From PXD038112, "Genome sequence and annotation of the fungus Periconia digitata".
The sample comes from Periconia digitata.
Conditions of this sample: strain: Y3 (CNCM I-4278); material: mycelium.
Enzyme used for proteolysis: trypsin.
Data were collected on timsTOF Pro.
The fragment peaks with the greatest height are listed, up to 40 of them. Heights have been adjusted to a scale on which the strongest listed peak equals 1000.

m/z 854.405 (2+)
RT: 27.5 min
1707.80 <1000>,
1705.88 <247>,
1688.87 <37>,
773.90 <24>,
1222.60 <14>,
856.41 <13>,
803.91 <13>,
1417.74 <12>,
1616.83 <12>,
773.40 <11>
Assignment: MSGDIIDTFNRPDAR
Certainty: 60%
Alternative assignments: nothing close
Neutral mass: 1706.795 Da
Ion assignments: no ion series assigned